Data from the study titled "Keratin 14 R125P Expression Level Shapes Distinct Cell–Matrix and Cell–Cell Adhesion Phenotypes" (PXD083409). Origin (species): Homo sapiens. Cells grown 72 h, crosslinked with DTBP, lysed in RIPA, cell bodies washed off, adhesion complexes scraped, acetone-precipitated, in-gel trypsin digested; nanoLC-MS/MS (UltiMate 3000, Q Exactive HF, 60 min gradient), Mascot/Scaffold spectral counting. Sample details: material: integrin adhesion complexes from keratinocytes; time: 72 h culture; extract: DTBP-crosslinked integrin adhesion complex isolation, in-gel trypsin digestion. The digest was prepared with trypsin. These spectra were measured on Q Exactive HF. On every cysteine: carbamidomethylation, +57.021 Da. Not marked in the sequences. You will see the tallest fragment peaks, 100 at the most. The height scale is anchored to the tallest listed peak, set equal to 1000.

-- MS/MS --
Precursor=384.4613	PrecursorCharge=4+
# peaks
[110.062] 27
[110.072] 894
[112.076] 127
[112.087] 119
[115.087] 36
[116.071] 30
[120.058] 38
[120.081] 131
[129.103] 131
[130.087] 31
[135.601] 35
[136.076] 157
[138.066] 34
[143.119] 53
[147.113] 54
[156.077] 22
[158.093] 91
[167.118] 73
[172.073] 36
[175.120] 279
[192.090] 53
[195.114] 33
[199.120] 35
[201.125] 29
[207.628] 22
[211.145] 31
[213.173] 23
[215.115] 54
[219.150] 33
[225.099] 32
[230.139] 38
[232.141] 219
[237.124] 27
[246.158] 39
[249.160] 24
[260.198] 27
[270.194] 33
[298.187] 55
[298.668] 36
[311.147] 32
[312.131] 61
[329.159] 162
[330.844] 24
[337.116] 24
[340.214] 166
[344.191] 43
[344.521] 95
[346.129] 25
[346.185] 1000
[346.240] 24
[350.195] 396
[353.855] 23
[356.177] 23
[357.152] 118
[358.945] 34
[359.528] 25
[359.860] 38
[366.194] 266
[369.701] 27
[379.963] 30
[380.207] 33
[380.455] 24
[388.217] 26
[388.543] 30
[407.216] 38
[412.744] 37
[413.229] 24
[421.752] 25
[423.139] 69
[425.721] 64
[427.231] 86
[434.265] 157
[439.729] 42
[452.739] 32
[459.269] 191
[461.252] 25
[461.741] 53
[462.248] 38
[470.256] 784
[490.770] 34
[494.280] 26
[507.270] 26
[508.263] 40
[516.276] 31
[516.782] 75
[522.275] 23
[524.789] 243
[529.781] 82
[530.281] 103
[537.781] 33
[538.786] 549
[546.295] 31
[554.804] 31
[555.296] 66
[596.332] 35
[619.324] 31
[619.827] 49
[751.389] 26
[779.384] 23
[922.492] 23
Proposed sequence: (+42.01)-RVEQIRDHINGR - 0.85
Modified residues: acetylation on the N-terminus
Matched intensity: 58%
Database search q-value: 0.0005
Source protein: Laminin subunit beta-3 (LAMB3, Q13751)
Location: 1153-1164
Taxon: Homo sapiens
Labelled peaks:
346.185 → y3
110.072 → immonium H
470.256 → b7(2+)
538.786 → b8(2+)
175.120 → y1
232.141 → y2
459.269 → y4
329.159 → y3-NH3
112.087 → immonium R-NH3
530.281 → b8-H2O(2+) M+1
158.093 → y1-NH3
427.231 → b3
529.781 → b8-H2O(2+)
555.296 → b4
425.721 → y7-NH3(2+)
298.187 → b2
215.115 → y2-NH3
461.741 → b7-NH3(2+)
230.139 → y4(2+)
412.744 → b6(2+)
298.668 → y5(2+)
172.073 → internal-NG
596.332 → y5
199.120 → b1
490.770 → y8(2+)
380.207 → p-NH3(4+)
270.194 → a2
546.295 → y9-NH3(2+)
619.324 → y10(2+)
554.804 → y9(2+)
379.963 → p-H2O(4+)
359.528 → b8(3+)
461.252 → b7-H2O(2+)
380.455 → p-NH3(4+) M+1